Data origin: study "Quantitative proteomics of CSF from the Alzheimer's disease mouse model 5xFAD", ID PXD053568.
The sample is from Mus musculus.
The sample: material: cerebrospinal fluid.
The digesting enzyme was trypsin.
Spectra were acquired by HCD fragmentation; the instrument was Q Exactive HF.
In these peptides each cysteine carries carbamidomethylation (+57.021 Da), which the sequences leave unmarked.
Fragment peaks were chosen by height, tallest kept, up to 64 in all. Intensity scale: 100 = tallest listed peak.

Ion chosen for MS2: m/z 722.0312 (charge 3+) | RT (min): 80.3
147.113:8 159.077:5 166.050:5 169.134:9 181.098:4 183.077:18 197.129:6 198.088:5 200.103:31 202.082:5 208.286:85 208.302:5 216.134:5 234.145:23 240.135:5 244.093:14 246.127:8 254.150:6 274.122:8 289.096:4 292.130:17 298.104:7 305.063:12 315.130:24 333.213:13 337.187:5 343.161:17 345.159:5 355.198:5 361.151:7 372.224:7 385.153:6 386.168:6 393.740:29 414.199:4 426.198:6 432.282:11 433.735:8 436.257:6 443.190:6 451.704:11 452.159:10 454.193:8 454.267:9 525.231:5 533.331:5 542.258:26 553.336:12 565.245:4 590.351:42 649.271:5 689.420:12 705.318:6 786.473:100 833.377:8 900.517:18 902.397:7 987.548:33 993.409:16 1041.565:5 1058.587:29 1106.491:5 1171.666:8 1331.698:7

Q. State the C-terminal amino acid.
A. Lysine (K)

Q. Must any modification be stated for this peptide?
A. No modifications to list.

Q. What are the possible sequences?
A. AQDAGVYQCLASNPVGTVVSK (prob. 0.99)

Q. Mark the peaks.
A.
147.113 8 y1
159.077 5 int. AS
166.050 5 unassigned
169.134 9 int. PV-CO
181.098 4 unassigned
183.077 18 b2-NH3
197.129 6 int. PV
198.088 5 unassigned
200.103 31 b2
202.082 5 int. SN
208.286 85 unassigned
208.302 5 unassigned
216.134 5 y2-H2O
234.145 23 y2
240.135 5 unassigned
244.093 14 int. QD
246.127 8 int. CL-CO
254.150 6 int. PVG
274.122 8 int. CL
289.096 4 int. QC
292.130 17 int. YQ
298.104 7 b3-NH3
305.063 12 unassigned
315.130 24 b3
333.213 13 y3
337.187 5 unassigned
343.161 17 int. DAGV
345.159 5 int. CLA
355.198 5 int. PVGT
361.151 7 unassigned
372.224 7 unassigned
385.153 6 unassigned
386.168 6 b4
393.740 29 y8^2
414.199 4 unassigned
426.198 6 unassigned
432.282 11 y4
433.735 8 unassigned
436.257 6 unassigned
443.190 6 b5
451.704 11 unassigned
452.159 10 int. YQC
454.193 8 unassigned
454.267 9 int. PVGTV
525.231 5 b6-NH3
533.331 5 y5
542.258 26 b6
553.336 12 int. PVGTVV
565.245 4 int. YQCL
590.351 42 y6
649.271 5 unassigned
689.420 12 y7
705.318 6 b7
786.473 100 y8
833.377 8 b8
900.517 18 y9
902.397 7 unassigned
987.548 33 y10
993.409 16 b9
1041.565 5 y11-NH3
1058.587 29 y11
1106.491 5 b10
1171.666 8 y12
1331.698 7 y13

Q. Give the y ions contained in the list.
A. y1, y2, y3, y4, y5, y6, y7, y8, y9, y10, y11, y12 and y13.

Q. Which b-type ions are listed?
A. b2, b3, b4, b5, b6, b7, b8, b9 and b10.